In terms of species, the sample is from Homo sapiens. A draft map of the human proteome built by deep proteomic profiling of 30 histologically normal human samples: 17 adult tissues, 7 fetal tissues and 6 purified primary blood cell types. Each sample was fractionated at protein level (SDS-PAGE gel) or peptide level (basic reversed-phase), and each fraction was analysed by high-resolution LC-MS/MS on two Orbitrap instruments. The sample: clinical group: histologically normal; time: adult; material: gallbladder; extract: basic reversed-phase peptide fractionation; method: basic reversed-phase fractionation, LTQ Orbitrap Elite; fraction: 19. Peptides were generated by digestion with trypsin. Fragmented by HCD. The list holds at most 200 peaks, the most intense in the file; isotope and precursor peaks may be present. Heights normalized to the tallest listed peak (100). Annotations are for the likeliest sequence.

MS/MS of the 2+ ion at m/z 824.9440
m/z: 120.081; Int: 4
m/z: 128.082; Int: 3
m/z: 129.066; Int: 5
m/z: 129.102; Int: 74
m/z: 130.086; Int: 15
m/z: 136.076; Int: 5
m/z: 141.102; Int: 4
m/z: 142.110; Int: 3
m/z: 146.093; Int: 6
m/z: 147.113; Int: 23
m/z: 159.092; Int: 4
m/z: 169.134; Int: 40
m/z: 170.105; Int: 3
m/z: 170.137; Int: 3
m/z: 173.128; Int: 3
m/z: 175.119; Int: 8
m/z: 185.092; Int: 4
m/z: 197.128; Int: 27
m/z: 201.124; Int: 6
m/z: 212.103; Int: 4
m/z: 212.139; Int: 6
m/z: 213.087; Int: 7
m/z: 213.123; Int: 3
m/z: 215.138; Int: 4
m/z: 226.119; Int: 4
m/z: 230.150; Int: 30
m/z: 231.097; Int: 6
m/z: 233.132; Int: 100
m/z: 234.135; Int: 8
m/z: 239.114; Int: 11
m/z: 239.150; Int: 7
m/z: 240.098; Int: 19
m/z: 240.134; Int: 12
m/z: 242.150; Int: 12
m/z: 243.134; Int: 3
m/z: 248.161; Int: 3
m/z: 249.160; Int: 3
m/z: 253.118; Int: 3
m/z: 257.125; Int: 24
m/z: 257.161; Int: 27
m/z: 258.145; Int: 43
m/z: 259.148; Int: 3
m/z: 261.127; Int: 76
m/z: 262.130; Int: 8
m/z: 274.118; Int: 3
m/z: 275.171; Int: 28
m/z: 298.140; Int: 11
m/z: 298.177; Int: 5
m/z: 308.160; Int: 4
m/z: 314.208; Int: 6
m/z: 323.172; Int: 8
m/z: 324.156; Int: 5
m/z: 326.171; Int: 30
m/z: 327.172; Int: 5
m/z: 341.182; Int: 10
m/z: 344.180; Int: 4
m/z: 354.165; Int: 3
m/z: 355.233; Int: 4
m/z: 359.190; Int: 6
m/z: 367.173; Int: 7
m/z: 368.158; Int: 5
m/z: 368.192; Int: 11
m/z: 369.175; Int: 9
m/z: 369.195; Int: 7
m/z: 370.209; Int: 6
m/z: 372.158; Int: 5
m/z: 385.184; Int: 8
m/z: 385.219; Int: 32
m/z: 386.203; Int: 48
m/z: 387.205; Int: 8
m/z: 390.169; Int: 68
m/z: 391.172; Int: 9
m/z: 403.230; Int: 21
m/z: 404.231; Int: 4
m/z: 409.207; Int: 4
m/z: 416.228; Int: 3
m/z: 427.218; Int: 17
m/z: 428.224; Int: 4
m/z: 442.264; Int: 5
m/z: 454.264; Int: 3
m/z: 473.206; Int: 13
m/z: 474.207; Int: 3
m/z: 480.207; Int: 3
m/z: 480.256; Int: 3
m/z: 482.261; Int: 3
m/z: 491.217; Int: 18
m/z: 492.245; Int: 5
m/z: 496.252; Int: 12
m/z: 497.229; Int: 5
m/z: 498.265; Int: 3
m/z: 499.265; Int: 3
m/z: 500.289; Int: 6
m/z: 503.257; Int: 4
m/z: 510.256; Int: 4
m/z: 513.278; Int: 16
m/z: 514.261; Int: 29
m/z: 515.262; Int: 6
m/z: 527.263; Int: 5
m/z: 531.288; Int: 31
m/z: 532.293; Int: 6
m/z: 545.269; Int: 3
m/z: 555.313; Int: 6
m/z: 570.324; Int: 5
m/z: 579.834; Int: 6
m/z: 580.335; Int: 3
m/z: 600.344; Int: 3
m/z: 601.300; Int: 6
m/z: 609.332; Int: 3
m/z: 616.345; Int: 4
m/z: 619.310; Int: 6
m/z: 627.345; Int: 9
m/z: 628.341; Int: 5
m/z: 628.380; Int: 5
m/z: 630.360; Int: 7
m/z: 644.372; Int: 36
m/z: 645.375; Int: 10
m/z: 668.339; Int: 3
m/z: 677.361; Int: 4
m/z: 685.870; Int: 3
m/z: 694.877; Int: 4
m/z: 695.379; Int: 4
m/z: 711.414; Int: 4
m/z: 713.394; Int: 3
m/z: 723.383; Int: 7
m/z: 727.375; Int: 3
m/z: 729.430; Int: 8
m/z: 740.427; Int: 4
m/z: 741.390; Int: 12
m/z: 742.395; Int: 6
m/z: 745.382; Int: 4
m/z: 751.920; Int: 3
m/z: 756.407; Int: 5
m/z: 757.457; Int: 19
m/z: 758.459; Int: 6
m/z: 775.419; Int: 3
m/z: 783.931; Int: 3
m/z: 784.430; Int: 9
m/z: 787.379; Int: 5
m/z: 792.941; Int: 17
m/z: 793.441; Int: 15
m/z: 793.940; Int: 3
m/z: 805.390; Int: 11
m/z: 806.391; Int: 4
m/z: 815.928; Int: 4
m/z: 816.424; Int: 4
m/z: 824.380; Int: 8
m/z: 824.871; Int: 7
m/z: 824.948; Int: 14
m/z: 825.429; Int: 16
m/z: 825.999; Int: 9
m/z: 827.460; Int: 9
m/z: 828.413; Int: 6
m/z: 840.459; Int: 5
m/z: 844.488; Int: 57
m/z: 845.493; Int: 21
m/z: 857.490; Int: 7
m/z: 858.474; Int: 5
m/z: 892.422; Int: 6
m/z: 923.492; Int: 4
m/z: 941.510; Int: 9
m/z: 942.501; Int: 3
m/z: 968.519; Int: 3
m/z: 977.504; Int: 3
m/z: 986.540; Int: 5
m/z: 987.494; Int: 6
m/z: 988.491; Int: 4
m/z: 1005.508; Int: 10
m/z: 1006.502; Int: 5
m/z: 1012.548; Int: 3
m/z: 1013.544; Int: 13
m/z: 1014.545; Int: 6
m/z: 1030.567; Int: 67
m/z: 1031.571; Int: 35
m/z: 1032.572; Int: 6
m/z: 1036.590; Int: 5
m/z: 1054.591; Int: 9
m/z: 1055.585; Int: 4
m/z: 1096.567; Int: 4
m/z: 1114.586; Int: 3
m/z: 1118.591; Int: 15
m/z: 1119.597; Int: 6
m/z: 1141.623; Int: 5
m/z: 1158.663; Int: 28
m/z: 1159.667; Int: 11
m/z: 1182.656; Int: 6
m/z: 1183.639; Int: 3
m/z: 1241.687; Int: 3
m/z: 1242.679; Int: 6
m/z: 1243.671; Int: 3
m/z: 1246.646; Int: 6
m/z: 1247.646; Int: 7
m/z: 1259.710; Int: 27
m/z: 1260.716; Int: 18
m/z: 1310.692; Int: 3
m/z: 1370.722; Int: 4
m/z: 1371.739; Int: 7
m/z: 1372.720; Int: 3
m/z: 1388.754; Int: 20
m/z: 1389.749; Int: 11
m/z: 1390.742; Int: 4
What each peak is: 233.132 a2; 261.127 b2; 129.102 y1-18; 390.169 b3; 1030.567 y8; 844.488 y7; 386.203 y3-17; 258.145 y2-17; 644.372 y5; 1031.571 y8 13C; 385.219 y3-18; 531.288 y4; 230.150 internal TK; 326.171 b3-64; 514.261 y4-17; 275.171 y2; 1158.663 y9; 257.161 y2-18; 1259.710 y10; 197.128 b2-64; 257.125 internal QQ; 147.113 y1; 403.230 y3; 845.493 y7 13C; 1388.754 y11; 757.457 y6; 491.217 b4; 1260.716 y10 13C; 427.218 b4-64; 792.941 p-64^2; 513.278 y4-18; 793.441 p-64^2 13C; 130.086 y1-17; 1118.591 b9; 1013.544 y8-17; 473.206 b4-18; 741.390 b6-64; 242.150 internal LQ; 1159.667 y9 13C; 1389.749 y11 13C; 805.390 b6; 341.182 internal ETK-18; 645.375 y5 13C; 1005.508 b8; 1054.591 b9-64; 627.345 y5-17; 391.172 b3 13C; 827.460 y7-17; 941.510 b8-64; 262.130 b2 13C; 234.135 a2 13C; 385.184 internal QQQ; 387.205 internal WSL; 369.195 internal WSL-18; 630.360 y10^2; 1247.646 b10 13C; 213.087 internal ET-18; 515.262 y4-17 13C; 555.313 b5-64; 619.310 b5; 892.422 b7; 742.395 b6-64 13C; 579.834 y9^2; 601.300 b5-18; 500.289 internal WSLL; 370.209 internal LQQ; 212.139 internal TK-18; 359.190 internal ETK; 532.293 y4 13C; 1246.646 b10; 987.494 b8-18; 1014.545 y8-17 13C; 1182.656 b10-64; 314.208 internal SLL; 231.097 internal ET; 1119.597 b9 13C; 758.459 y6 13C; 201.124 internal SL; 1242.679 y10-17; 1032.572 y8 13C2; 787.379 b6-18; 442.264 internal SLLQ; 327.172 b3-64 13C; 372.158 b3-18; 695.379 y11^2 13C; 806.391 b6 13C; 815.928 p-18^2; 740.427 y6-17; 503.257 b8^2; 816.424 p-18^2 13C; 355.233 internal LLQ; 344.180 internal LET; 428.224 b4-64 13C; 404.231 y3 13C; 988.491 b8-18 13C; 159.092 immonium W; 215.138 internal LE-28; 1390.742 y11 13C2; 694.877 y11^2; 793.940 p-64^2 13C2; 580.335 y9^2 13C; 498.265 internal LQQQ; 259.148 y2-17 13C; 685.870 y11-18^2; 474.207 b4-18 13C; 173.128 internal SL-28; 243.134 internal LE; 545.269 internal ETKW; 416.228 internal TKW; 274.118 internal WS; 1012.548 y8-18
Putative peptide: M[Oxidation]LETKWSLLQQQK (prob. 99%)
Mods: oxidation on M1
Formula: C73H121N19O22S
Calculated mass: 1647.8654 Da
Precursor mass error: +4.9 ppm
Intensity explained: 76%
Cleavages seen: 11 of 12
Source protein: Keratin, type II cytoskeletal 8 (KRT8, P05787)
Residues: 118-130